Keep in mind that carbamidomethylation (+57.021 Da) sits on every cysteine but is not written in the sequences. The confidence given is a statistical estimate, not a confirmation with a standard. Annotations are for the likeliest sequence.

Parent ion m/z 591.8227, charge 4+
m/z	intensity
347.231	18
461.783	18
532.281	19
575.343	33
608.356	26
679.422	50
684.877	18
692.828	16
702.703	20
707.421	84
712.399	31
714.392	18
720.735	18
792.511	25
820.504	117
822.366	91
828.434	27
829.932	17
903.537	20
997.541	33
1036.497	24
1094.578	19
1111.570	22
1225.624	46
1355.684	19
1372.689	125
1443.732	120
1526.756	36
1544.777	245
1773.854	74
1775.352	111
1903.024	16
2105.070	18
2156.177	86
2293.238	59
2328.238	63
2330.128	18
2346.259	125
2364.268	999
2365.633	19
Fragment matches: y3 (347.231), y5 (575.343), y6 (712.399), y10 (1111.570), y11 (1225.624), y12 (1372.689), y13 (1443.732), y14 (1544.777), y19 (2156.177), y20 (2293.238), b5 (608.356), b6 (707.421), b7 (820.504), b12^2 (684.877), b17 (1903.024), b19 (2105.070), y12-NH3 (1355.684), y14-H2O (1526.756), b8-H2O (903.537), a6 (679.422), a7 (792.511), p (2364.268)
Possible peptides: {"AHGK(+86.04)KVITAFNDGLNHLDSLK": "45%", "AHGKK(+86.04)VITAFNDGLNHLDSLK": "45%"}
Too few site-determining ions to place the modification firmly.
Precursor neutral mass: 2363.262 Da

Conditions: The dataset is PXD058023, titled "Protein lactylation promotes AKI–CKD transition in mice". Source species: Mus musculus. Sample conditions: material: kidney. The proteins were cleaved with trypsin. Tandem mass spectra were obtained on timsTOF Pro. Processing: isotope clusters collapsed and converted to charge 1; other peaks left as measured.